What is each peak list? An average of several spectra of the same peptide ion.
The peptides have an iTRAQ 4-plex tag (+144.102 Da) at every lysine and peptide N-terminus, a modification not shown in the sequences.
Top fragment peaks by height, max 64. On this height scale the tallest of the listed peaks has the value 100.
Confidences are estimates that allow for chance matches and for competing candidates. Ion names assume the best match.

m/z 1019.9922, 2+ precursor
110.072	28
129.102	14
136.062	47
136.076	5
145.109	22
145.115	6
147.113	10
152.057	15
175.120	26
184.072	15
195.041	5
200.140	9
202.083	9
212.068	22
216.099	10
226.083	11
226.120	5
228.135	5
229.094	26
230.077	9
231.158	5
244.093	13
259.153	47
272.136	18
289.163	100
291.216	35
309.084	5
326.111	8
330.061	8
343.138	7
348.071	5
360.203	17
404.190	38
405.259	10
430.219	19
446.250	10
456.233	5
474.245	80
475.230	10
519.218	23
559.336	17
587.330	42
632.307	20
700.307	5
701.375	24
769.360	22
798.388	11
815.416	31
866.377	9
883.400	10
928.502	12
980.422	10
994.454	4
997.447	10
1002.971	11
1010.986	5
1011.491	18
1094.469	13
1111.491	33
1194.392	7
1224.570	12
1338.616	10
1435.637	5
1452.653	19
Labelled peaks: 175.120 is y1+ +R, 289.163 is y2+ +N, 404.190 is y3+ +D, 519.218 is y4+ +D, 632.307 is y5+ +I, 769.360 is y6+ +H, 883.400 is y7+ +N, 997.447 is y8+ +N, 1111.491 is y9+ +N, 1224.570 is y10+ +I, 1338.616 is y11+ +N, 1452.653 is y12+ +N, 259.153 is b1+ +N, 360.203 is b2+ +T, 474.245 is b3+ +N, 587.330 is b4+ +I, 701.375 is b5+ +N, 815.416 is b6+ +N, 928.502 is b7+ +I, 272.136 is y2-NH3+, 866.377 is y7-NH3+, 980.422 is y8-NH3+, 1094.469 is y9-NH3+, 1435.637 is y12-NH3+, 456.233 is b3-H2O+, 798.388 is b6-NH3+, 231.158 is a1+, 446.250 is a3+, 559.336 is a4+, 1010.986 is precursor-H2O++, 1011.491 is precursor-NH3++, 200.140 is internal-NI-CO, 202.083 is internal-DN-CO, 216.099 is internal-TN, 228.135 is internal-NI, 229.094 is internal-NN, 230.077 is internal-DN, 343.138 is internal-NNN, 110.072 is Imm-H, 145.109 is whole tag
First choice: NTNINNINNNHIDDNR (prob. 99%)
Calculated mass: 2037.9698 Da; Order not shown by the fragments: none

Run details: The sample comes from Plasmodium falciparum. Spectra were acquired by HCD fragmentation.